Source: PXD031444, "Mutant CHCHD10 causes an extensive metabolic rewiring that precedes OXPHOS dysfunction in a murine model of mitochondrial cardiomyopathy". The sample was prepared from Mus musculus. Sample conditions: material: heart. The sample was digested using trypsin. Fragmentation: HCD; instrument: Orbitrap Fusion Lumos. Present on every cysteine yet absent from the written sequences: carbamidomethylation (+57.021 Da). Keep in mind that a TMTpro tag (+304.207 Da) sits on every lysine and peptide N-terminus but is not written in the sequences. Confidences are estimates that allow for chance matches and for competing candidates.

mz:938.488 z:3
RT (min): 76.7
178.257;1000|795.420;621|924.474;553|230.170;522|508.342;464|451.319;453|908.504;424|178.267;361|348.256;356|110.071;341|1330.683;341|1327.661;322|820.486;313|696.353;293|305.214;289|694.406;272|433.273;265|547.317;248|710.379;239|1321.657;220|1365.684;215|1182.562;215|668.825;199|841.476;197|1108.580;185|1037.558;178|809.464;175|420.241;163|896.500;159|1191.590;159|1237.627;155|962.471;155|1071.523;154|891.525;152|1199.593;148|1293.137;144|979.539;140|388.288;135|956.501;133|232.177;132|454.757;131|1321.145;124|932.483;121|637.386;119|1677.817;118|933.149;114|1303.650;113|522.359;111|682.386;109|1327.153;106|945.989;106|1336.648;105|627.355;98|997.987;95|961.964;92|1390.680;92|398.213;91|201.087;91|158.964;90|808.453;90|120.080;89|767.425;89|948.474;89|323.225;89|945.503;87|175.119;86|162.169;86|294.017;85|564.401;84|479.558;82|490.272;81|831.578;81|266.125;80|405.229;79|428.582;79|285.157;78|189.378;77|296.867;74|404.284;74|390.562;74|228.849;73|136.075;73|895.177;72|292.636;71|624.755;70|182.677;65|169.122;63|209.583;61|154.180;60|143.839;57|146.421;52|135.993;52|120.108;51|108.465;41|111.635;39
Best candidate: QNYVDLVSSLSSSSEAPSQGK plus a sodium ion in place of a proton (+21.982 Da), site not determined
Confidence in the match: 0.90
Organism: Mus musculus
Precursor neutral mass: 2812.442 Da
Assigned peaks: y1 451.319; y2 508.342; y5 820.486; y6 891.525; y10 1303.650; y11 1390.680; y14 1677.817; y16++ 945.503; b1 433.273; b2 547.317; b3 710.379; b5 924.474; b6 1037.558; y9-NH3 1199.593; a3 682.386; p-H2O+++ 932.483; Y immonium 136.075; cleaved tag 305.214